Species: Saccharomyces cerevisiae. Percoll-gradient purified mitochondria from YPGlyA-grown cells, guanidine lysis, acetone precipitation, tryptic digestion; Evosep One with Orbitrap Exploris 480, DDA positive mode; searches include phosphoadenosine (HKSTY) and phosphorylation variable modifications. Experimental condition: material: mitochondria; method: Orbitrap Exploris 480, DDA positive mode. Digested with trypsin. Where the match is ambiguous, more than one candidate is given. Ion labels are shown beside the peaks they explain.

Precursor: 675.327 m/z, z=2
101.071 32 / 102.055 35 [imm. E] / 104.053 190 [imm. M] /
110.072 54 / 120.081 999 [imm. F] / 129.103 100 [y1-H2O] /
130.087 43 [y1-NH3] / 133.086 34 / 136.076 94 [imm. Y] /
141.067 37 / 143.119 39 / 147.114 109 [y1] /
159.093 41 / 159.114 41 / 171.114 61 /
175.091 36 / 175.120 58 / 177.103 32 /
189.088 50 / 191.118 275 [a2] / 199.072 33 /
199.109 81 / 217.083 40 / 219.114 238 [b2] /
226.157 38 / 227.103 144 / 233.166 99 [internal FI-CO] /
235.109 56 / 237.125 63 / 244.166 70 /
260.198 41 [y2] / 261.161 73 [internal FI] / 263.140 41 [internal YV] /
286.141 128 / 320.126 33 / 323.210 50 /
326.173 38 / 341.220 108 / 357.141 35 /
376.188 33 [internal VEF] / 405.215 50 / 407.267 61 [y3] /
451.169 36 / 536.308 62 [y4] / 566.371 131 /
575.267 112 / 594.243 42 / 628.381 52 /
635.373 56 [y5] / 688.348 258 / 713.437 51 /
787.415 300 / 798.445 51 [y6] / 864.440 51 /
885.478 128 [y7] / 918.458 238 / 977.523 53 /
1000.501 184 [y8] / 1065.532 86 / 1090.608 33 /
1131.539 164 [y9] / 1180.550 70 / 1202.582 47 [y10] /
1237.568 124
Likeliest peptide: FAMDSYVEFIK
Certainty: high
Modifications: none; Elemental formula: C64H92N12O18S; Explained intensity: 50%; Bond coverage: 10 of 10; Stretches of unproven order: none